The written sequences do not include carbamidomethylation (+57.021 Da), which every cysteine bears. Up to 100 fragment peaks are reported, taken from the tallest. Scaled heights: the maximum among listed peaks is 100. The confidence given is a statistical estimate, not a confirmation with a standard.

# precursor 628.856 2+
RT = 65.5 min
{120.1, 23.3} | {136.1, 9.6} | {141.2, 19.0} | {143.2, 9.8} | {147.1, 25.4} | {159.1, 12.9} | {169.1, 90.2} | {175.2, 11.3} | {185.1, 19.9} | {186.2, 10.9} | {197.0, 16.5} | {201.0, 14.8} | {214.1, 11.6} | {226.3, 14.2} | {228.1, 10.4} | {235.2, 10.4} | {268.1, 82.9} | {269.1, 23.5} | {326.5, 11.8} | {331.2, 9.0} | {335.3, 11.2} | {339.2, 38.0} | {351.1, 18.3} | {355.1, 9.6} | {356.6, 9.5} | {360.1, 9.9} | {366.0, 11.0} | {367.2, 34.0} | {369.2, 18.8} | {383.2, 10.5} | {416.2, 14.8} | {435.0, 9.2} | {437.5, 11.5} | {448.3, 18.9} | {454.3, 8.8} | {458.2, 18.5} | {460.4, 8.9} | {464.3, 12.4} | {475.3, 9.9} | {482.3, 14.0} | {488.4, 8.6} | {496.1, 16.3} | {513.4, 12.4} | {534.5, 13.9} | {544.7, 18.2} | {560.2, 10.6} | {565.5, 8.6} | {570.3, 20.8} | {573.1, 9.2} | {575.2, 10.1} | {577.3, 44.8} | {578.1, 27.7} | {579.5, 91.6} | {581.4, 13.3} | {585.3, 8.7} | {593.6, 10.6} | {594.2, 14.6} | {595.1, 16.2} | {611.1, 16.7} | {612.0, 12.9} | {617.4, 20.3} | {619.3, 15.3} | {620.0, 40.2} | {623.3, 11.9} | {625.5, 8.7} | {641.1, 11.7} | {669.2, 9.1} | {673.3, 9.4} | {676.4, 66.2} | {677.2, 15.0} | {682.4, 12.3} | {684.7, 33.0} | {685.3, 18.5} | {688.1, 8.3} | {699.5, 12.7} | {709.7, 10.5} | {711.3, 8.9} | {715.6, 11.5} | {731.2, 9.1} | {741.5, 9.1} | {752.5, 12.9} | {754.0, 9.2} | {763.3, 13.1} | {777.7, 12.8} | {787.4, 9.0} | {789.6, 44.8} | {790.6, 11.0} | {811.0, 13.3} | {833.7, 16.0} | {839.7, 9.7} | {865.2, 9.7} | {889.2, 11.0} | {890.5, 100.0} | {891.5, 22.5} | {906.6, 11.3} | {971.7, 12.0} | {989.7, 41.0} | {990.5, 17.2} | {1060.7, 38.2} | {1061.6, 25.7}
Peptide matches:
* VPAVTLVELCR, 0.99
Mods: only the fixed ones
Monoisotopic mass: 1255.6958 Da
Backbone bonds with an ion: 10 of 10
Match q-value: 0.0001
Residues whose order the peaks leave open: none
Marked peaks:
a2: 169.1
y1: 175.2
b3: 268.1
y2: 335.3
b4: 367.2
y3: 448.3
y4: 577.3
y10++: 579.5
b6: 581.4
precursor-H2O++: 620.0
y5: 676.4
y5 isotope: 677.2
y6: 789.6
y6 isotope: 790.6
y7: 890.5
y7 isotope: 891.5
y8: 989.7
y8 isotope: 990.5
y9: 1060.7
y9 isotope: 1061.6

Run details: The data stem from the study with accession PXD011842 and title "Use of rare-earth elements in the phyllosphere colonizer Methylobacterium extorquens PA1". The origin of the sample is Methylorubrum extorquens PA1. Conditions of this sample: strain: PA1; material: bacterial cells; setting: in planta (Arabidopsis thaliana phyllosphere). Protease for the digest: trypsin. Instrument: Orbitrap Fusion, HCD. MS2 resolution: low (0.5 m/z tolerance).